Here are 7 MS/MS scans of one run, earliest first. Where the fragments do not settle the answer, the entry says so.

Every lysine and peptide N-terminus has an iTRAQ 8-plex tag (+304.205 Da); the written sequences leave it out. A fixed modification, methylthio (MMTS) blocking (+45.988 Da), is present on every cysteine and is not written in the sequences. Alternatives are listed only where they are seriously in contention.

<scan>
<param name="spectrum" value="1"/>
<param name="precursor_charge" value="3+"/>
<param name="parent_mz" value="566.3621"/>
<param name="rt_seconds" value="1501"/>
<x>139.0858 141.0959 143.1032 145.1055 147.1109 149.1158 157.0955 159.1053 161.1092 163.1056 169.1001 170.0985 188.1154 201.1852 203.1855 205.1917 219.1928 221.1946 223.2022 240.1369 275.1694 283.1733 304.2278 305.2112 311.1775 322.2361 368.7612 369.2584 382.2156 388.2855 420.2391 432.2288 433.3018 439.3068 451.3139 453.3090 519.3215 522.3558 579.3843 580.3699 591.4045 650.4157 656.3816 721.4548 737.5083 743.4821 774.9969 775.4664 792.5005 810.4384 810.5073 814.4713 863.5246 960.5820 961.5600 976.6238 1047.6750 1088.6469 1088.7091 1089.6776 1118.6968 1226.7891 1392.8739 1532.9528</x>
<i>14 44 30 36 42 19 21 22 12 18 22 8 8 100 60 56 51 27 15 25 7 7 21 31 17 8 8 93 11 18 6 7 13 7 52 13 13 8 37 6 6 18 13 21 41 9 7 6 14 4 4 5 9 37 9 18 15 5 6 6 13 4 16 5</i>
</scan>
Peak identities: 451.31 -> y1; 522.36 -> y2; 579.38 -> y3; 650.42 -> y4; 721.45 -> y5; 792.50 -> y6; 863.52 -> y7; 960.58 -> y8; 737.51 -> b1; 369.26 -> b1++; 453.31 -> b3++; 976.62 -> b4; 1047.68 -> b5; 1118.70 -> b6; 775.47 -> y6-NH3; 305.21 -> intact tag
Call: KPAAAAGAK
Match probability: 0.99
Cleavages seen: 8 of 8 | Protein: Histone H1.4 (H1-4, P10412)

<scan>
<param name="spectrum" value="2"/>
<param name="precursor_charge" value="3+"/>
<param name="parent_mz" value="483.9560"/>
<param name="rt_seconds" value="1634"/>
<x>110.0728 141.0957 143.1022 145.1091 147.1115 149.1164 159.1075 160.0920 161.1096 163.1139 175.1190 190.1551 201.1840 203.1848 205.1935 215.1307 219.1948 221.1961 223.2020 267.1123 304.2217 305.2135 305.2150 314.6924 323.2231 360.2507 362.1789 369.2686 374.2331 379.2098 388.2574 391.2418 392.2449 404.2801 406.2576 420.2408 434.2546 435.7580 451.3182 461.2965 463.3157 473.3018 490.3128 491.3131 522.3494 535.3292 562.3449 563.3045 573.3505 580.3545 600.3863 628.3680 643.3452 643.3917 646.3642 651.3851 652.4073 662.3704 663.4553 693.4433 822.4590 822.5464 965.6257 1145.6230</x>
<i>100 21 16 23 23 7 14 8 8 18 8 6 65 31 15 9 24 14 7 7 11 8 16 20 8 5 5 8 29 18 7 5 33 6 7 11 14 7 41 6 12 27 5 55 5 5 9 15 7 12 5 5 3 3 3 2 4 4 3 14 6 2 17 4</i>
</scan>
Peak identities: 451.32 -> y1; 580.35 -> y2; 693.44 -> y3; 392.24 -> b1; 491.31 -> b2; 628.37 -> b3; 314.69 -> b3++; 379.21 -> b4++; 435.76 -> b5++; 562.34 -> y2-H2O; 473.30 -> b2-H2O; 463.32 -> a2; 600.39 -> a3; 110.07 -> imm H; 305.21 -> intact tag
Call: SVHELEK
Match probability: 0.99
Cleavages seen: 6 of 6 | Protein: Myosin-9 (MYH9, P35579)

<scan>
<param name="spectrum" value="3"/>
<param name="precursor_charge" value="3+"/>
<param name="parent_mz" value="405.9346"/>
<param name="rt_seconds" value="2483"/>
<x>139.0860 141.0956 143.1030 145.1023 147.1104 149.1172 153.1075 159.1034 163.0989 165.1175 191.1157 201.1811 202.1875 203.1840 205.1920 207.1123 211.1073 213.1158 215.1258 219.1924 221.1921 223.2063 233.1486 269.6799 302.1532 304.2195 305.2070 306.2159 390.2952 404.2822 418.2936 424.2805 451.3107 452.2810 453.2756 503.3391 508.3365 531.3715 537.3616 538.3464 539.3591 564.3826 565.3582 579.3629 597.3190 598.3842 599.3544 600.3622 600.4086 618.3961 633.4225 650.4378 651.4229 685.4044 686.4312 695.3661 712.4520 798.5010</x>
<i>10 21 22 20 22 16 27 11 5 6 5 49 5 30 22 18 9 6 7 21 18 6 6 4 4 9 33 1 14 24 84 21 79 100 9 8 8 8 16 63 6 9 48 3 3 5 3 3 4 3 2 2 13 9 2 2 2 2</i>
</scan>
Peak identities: 538.35 -> y4; 269.68 -> y4++; 651.42 -> y5; 798.50 -> y6; 418.29 -> b1; 565.36 -> b2; 390.30 -> a1; 537.36 -> a2
Call: LFILIHR
Match probability: 0.75

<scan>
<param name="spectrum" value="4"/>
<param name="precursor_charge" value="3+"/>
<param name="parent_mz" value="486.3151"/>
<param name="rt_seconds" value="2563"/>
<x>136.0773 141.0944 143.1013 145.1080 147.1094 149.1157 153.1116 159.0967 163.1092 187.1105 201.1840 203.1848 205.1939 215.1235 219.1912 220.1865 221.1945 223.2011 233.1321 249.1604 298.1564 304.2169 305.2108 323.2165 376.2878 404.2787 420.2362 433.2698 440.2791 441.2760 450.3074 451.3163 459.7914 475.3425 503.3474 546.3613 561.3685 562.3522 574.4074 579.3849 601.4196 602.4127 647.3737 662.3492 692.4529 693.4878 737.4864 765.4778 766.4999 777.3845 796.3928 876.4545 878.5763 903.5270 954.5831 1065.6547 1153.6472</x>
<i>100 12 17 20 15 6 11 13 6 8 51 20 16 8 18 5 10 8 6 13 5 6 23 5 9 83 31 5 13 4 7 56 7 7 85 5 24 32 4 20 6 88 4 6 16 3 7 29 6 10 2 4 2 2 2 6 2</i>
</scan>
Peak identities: 451.32 -> y1; 579.38 -> y2; 692.45 -> y3; 954.58 -> y5; 404.28 -> b1; 503.35 -> b2; 602.41 -> b3; 765.48 -> b4; 878.58 -> b5; 562.35 -> y2-NH3; 376.29 -> a1; 737.49 -> a4; 136.08 -> imm Y; 305.21 -> intact tag
Call: VVVYLQK
Match probability: 0.99
Cleavages seen: 6 of 6 | Protein: Dipeptidyl peptidase 1 (CTSC, P53634)

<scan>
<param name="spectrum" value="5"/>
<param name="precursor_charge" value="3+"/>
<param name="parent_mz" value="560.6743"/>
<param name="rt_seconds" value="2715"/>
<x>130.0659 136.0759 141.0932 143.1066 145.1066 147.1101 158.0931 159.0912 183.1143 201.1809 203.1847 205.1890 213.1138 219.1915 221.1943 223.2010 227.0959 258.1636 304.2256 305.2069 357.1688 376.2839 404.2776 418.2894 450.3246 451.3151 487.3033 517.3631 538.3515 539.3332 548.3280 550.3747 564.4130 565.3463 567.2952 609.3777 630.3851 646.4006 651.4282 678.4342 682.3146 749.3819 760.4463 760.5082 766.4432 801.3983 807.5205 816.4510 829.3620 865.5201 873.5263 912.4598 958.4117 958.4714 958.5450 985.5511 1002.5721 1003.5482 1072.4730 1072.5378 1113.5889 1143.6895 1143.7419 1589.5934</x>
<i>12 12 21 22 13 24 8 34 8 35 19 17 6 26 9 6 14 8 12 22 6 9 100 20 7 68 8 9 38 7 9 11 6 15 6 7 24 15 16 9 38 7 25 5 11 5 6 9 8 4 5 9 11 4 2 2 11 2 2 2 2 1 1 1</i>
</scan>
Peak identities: 451.32 -> y1; 678.43 -> y3; 404.28 -> b1; 517.36 -> b2; 646.40 -> b3; 760.45 -> b4; 873.53 -> b5; 1002.57 -> b6; 548.33 -> y2-NH3; 985.55 -> b6-NH3; 376.28 -> a1
Call: VLENIELNK
Match probability: 0.99
Cleavages seen: 7 of 8 | Protein: Eukaryotic translation initiation factor 3 subunit L (EIF3L, Q9Y262)

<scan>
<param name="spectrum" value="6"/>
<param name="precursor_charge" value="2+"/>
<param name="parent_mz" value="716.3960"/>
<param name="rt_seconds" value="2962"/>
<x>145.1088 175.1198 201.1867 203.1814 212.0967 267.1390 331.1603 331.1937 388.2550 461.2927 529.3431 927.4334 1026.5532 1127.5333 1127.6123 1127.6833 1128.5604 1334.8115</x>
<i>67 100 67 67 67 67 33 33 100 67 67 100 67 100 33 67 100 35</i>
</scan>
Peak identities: nothing assigned
Call: unassigned

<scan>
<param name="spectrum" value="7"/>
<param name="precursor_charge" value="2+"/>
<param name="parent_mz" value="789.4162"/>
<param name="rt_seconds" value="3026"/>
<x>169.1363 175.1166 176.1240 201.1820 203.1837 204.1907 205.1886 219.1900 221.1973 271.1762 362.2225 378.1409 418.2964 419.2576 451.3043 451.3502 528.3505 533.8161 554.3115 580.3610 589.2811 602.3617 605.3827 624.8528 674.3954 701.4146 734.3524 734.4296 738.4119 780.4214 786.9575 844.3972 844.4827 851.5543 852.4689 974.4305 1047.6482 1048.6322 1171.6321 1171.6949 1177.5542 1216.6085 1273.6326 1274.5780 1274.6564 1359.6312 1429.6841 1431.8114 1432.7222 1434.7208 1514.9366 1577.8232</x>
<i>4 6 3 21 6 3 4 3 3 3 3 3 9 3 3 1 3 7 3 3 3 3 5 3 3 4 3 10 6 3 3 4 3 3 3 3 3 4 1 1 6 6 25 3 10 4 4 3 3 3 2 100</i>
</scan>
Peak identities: 175.12 -> y1; 605.38 -> y5; 734.43 -> y6; 1216.61 -> y10; 419.26 -> b2; 1177.55 -> b8; 271.18 -> y2-NH3; 780.42 -> p-H2O++
Call: GGYFDEFGIIR
Match probability: 0.90
Cleavages seen: 6 of 10 | Protein: Glucose-6-phosphate 1-dehydrogenase (G6PD, P11413)

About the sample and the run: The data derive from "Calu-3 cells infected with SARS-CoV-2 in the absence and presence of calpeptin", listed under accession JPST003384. The sample was obtained from Homo sapiens. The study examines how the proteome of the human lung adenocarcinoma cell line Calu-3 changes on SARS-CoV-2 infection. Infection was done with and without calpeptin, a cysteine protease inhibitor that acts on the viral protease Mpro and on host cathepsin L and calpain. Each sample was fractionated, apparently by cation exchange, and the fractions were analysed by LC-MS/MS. The digestion used trypsin. The experiment used TripleTOF 5600 as its mass spectrometer.